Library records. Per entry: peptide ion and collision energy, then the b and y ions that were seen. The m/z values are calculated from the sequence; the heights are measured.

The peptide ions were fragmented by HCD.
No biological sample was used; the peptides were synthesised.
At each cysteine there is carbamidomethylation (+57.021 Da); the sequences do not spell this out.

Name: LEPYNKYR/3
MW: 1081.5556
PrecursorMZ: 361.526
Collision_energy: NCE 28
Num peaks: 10
175.119 8 y1
243.134 19 b2
290.664 4 y4++
338.182 14 y2
372.195 12 y5++
420.722 100 y6++
466.277 14 y3
580.320 50 y4
743.383 52 y5
745.388 5 b6

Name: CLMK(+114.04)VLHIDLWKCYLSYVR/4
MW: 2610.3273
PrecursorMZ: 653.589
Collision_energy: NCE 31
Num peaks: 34
175.119 7 y1
274.122 24 b2
274.187 1 y2
405.162 7 b3
437.251 5 y3
480.734 7 y7++
498.760 6 b7++
524.283 31 y4
544.781 10 y8++
555.302 2 b8++
584.968 9 y13+++
604.642 4 b13+++
612.815 5 b9++
622.663 5 y14+++
637.367 25 y5
637.821 4 y9++
655.685 4 y15+++
669.357 7 b10++
694.363 12 y10++
736.398 32 y16+++
751.877 18 y11++
762.397 5 b11++
780.078 100 y17+++
800.430 25 y6
808.419 20 y12++
817.773 12 y18+++
859.453 5 b6
876.948 16 y13++
933.490 12 y14++
960.461 31 y7
983.024 13 y15++
1088.556 8 y8
1104.093 4 y16++
1274.635 2 y9

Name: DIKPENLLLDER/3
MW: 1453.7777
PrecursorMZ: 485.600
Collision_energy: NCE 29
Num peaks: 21
175.119 10 y1
229.118 6 b2
266.640 5 y4++
304.162 79 y2
323.182 4 y5++
349.179 4 b6++
357.213 1 b3
405.721 3 b7++
419.188 31 y3
436.745 1 y7++
532.273 100 y4
549.793 2 y9++
583.309 7 b5
613.841 10 y10++
645.357 48 y5
697.352 48 b6
758.441 4 y6
810.436 37 b7
872.484 2 y7
923.520 5 b8
1098.579 1 y9

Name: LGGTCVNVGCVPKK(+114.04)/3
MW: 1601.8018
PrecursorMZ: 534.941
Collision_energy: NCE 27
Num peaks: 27
171.113 8 b2
228.134 4 b3
243.655 5 y3++
261.156 9 y1
293.190 1 y4++
329.182 3 b4
373.205 8 y5++
389.251 4 y2
451.250 3 y7++
486.303 100 y3
489.213 13 b5
508.271 2 y8++
557.805 2 y9++
585.372 19 y4
588.281 10 b6
637.821 4 y10++
702.324 32 b7
716.855 11 y12++
745.403 54 y5
801.392 8 b8
802.424 60 y6
858.414 6 b9
901.492 13 y7
1015.535 8 y8
1018.444 6 b10
1114.604 1 y9
1117.513 2 b11

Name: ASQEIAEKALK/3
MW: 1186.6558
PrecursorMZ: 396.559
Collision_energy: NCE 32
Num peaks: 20
147.113 53 y1
159.076 29 b2
230.168 1 y4++
260.197 26 y2
287.135 2 b3
294.689 2 y5++
330.208 18 y6++
331.234 44 y3
386.750 14 y7++
416.178 5 b4
451.271 5 y8++
459.329 40 y4
515.301 3 y9++
529.262 3 b5
558.817 5 y10++
588.372 35 y5
659.409 100 y6
772.493 36 y7
857.436 4 b8
901.535 29 y8